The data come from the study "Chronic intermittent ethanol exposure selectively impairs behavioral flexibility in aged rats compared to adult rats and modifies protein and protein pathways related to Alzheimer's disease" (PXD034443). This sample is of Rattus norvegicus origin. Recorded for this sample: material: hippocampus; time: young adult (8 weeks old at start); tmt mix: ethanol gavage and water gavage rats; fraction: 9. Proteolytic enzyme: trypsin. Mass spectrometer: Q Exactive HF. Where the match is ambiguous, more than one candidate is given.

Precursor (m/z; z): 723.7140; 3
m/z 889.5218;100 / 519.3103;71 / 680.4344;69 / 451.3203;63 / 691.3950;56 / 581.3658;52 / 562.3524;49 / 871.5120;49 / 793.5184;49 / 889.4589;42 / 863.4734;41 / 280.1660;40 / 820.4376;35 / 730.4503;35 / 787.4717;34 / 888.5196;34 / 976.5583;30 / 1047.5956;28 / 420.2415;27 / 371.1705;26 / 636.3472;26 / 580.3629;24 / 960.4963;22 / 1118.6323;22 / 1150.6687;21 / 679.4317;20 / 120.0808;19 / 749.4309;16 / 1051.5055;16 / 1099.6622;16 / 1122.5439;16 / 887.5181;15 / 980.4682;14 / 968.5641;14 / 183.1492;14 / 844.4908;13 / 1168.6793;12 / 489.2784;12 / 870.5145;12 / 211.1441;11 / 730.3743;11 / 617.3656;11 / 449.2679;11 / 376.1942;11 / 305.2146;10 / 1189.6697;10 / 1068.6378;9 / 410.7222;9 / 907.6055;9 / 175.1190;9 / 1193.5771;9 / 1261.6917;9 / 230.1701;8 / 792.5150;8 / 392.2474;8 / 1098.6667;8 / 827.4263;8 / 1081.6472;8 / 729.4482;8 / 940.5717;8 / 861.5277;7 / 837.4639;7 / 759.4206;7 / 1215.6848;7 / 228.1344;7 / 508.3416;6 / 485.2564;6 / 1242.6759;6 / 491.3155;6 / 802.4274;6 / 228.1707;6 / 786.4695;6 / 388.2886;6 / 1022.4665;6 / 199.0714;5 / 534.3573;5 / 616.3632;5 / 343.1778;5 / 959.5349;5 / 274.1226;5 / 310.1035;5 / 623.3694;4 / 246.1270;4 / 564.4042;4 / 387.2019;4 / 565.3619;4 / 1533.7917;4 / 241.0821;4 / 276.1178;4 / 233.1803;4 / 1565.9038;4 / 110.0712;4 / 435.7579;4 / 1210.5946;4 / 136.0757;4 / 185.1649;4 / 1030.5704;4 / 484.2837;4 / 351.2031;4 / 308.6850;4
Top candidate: [TMTpro]-SGLEEC[Carbamidomethyl]AAALNLFLSNR
ID confidence: high
Other candidates: none
Formula: C87[13C]7H154N24[15N]2O30S
Precursor mass error: -0.9 ppm
Intensity explained: 29%
Protein match: Tetratricopeptide repeat protein 39B (Ttc39b, D3ZC96)
Precursor neutral mass: 2168.120 Da
Residues whose order the peaks leave open: S15-N16
Labelled peaks: 691.3950 is b4, 562.3524 is b3, 863.4734 is y7, 820.4376 is b5, 976.5583 is y8, 1047.5956 is y9, 636.3472 is y5, 1118.6323 is y10, 120.0808 is imm. F, 749.4309 is y6, 1051.5055 is b7, 1122.5439 is b8, 980.4682 is b6, 489.2784 is y4, 449.2679 is b2, 376.1942 is y3, 305.2146 is intact tag, 1189.6697 is y11, 175.1190 is y1, 1193.5771 is b9, 392.2474 is b1, 802.4274 is b5-H2O, 534.3573 is a3, 959.5349 is y8-NH3, 1533.7917 is b12, 1030.5704 is y9-NH3